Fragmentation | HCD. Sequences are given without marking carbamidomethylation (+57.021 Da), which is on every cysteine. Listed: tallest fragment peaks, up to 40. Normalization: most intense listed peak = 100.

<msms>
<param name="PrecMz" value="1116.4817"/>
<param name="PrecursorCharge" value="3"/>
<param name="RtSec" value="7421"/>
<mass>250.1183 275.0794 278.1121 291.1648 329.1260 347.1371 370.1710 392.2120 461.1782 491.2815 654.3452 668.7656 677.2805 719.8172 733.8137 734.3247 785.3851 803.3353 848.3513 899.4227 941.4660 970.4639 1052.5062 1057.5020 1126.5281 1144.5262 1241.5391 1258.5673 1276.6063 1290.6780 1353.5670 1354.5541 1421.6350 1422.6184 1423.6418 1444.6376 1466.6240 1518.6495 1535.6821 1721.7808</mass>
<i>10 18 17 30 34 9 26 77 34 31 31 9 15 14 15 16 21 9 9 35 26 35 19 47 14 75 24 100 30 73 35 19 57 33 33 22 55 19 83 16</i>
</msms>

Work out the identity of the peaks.
250.1183 -> int. NY-CO | 275.0794 -> int. CN | 278.1121 -> int. NY | 291.1648 -> y3 | 329.1260 -> b3-H2O | 347.1371 -> b3 | 392.2120 -> y4 | 461.1782 -> b4 | 491.2815 -> y5 | 654.3452 -> y6 | 668.7656 -> b12-NH3++ | 677.2805 -> b12++ | 733.8137 -> b13++ | 785.3851 -> y7 | 848.3513 -> b15-H2O++ | 899.4227 -> y8 | 970.4639 -> y9 | 1057.5020 -> y10 | 1126.5281 -> y11-H2O | 1144.5262 -> y11 | 1241.5391 -> y12-NH3 | 1258.5673 -> y12 | 1353.5670 -> b12 | 1421.6350 -> y13 | 1466.6240 -> b13 | 1518.6495 -> y14-NH3 | 1535.6821 -> y14 | 1721.7808 -> y16

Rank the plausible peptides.
VSCNPQDQHTDAICSVNYNSSANMYVTGSK
Probability: 99%
Could also be: n/a

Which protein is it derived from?
Cleavage stimulation factor subunit 1 (CSTF1, Q05048), residues 253 to 282.

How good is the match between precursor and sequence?
Compared with the calculated m/z (1116.4836), the error amounts to -1.7 ppm.